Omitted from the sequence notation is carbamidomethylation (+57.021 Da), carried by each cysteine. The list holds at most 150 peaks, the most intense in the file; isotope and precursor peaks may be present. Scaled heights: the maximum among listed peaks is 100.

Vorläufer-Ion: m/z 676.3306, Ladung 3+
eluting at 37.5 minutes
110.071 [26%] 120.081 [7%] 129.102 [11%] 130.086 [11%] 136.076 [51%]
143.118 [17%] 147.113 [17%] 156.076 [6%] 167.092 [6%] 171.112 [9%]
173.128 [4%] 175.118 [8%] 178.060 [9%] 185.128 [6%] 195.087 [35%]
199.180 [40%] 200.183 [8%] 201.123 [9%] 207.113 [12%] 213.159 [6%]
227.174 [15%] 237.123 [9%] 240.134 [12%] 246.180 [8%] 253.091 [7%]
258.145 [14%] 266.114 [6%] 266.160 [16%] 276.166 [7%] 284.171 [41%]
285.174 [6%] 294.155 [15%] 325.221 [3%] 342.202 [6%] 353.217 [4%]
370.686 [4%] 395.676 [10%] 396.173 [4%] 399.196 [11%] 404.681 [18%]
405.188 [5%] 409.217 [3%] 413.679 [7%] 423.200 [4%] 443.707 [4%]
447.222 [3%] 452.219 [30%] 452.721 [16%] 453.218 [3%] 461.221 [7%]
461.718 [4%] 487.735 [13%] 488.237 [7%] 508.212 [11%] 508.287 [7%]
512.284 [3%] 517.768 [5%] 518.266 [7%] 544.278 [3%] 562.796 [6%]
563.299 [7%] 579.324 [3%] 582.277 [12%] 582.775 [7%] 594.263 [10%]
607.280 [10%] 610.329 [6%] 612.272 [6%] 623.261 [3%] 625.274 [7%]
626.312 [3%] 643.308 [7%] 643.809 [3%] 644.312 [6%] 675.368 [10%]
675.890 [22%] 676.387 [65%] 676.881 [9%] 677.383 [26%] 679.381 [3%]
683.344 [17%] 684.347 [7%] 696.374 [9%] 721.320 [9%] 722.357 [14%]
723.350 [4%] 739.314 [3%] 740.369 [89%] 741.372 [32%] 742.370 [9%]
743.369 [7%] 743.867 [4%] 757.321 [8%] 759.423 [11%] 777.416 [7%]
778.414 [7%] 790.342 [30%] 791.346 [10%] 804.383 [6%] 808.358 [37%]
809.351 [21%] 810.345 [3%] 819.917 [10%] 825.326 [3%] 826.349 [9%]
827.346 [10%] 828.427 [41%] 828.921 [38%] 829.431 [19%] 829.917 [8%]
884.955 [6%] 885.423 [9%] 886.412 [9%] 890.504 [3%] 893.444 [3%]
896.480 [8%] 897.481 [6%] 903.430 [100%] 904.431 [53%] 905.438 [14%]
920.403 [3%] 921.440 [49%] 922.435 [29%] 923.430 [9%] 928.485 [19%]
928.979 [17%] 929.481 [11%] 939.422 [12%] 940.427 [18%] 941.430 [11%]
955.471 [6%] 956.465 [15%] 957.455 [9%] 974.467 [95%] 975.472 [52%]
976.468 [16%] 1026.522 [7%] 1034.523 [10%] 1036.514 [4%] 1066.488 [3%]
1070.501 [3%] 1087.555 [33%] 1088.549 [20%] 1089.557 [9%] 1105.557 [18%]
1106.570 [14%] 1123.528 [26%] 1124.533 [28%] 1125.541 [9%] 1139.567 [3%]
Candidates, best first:
1) HVECVNSLIAYGGNIDHK picked at isotope +1: very likely, 90%
Mods: only the fixed ones; Formula: C87H136N26O28S; Intensity explained: 50%; Cleavages seen: 12 of 17; Source protein: Ankyrin repeat and SOCS box protein 9 (ASB9, Q96DX5); Residues: 146-163; Protein's organism: Homo sapiens
Fragment annotation:
147.11 y1
284.17 y2
399.20 y3
512.28 y4
683.34 y6
740.37 y7
370.69 y7++
903.43 y8
452.22 y8++
974.47 y9
487.74 y9++
1087.56 y10
544.28 y10++
625.27 b5
739.31 b6
826.35 b7
413.68 b7++
939.42 b8
940.43 b17++
129.10 y1-H2O
130.09 y1-NH3
266.16 y2-H2O
722.36 y7-H2O
723.35 y7-NH3
885.42 y8-H2O
886.41 y8-NH3
443.71 y8-NH3++
956.47 y9-H2O
461.22 b8-H2O++
1105.56 b10-H2O
173.13 internal SL-CO
185.13 internal IA
199.18 internal LI-CO
201.12 internal SL
227.17 internal LI
253.09 internal DH
110.07 imm. H
136.08 imm. Y
200.18 internal LI-CO isotope
285.17 y2 isotope
452.72 y8++ isotope
488.24 y9++ isotope
684.35 y6 isotope
741.37 y7 isotope
742.37 y7 2nd isotope
743.37 y7 3rd isotope
827.35 b7 isotope
904.43 y8 isotope
905.44 y8 2nd isotope
975.47 y9 isotope
976.47 y9 2nd isotope
1088.55 y10 isotope
1089.56 y10 2nd isotope
1106.57 b10-H2O isotope

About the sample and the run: The sample originates from Homo sapiens. Peptides were fragmented with HCD.